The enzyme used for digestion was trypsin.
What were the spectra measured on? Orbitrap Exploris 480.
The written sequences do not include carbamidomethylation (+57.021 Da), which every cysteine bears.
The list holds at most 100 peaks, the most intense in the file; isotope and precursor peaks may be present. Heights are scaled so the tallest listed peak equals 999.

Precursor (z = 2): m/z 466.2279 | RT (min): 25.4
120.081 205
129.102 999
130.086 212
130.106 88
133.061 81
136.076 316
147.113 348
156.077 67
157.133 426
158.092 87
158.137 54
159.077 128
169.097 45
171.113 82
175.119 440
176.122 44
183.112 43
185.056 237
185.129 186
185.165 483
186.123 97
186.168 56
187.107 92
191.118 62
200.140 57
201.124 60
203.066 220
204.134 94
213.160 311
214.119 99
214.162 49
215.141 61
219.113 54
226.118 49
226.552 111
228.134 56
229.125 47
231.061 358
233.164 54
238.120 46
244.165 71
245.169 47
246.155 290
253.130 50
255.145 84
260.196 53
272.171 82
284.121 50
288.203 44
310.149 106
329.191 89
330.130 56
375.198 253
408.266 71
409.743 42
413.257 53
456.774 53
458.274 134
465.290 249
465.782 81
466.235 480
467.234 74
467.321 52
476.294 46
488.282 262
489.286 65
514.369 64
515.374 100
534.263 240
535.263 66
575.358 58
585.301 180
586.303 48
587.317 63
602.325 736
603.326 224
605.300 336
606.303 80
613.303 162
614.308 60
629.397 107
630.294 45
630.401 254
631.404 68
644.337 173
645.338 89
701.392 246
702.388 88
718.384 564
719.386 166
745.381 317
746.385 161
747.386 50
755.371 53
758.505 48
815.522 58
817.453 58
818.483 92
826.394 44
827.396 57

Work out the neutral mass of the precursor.
Take the m/z, subtract 1.00728, multiply what remains by 2, and you get 930.441 Da.

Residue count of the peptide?
Number of residues: 8.

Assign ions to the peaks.
y1 +R 175.119
y2 +A 246.155
y3 +E 375.198
y4 +I 488.282
y5 +N 602.325
y6 +V 701.392
b2 +DD 231.061
b3 +V 330.130
y1-NH3 158.092
y5-NH3 585.301
a2 203.066
y1 M+1 176.122
y4 M+1 489.286
y5-NH3 M+1 586.303
y5 M+1 603.326

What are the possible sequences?
DDVNIEAR
Estimated probability: 99%

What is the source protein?
Ribosome-associated protein Y (PSrp-1) (Ferpe_0644, H9UB80), residues 38 to 45.

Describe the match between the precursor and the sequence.
Theory gives m/z 466.2276; the error is then +0.6 ppm.

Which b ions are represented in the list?
b2 and b3.

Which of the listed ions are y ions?
y1, y2, y3, y4, y5 and y6.